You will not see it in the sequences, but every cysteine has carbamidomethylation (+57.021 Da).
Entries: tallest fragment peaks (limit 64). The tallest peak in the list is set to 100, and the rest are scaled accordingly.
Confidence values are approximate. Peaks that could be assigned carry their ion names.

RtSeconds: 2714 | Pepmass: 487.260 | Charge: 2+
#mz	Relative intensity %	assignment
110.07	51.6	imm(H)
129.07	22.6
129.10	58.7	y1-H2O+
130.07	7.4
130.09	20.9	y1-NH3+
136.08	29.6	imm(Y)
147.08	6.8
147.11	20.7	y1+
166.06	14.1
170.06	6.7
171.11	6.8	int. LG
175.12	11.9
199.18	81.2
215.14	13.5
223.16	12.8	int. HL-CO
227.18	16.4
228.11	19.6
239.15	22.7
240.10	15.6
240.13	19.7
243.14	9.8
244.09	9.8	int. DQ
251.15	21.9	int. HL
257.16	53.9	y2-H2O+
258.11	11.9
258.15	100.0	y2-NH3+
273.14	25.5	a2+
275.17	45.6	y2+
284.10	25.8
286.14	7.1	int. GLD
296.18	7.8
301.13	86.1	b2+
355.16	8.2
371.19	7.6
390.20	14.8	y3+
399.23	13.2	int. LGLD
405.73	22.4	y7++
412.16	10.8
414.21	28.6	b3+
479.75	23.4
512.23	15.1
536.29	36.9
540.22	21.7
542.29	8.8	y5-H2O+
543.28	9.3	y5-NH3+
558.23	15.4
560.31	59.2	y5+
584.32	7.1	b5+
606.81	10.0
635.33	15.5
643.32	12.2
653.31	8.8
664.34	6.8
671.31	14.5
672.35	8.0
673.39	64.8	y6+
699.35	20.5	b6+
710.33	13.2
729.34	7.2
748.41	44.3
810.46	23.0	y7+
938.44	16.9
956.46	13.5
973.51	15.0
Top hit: YHLGLDQK
Conf.: 99%
Modified residues: none | Chemical formula: C44H68N12O13 | Order taken from the database: G4-L5

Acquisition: Organism: Homo sapiens. The peptide ions were fragmented by HCD.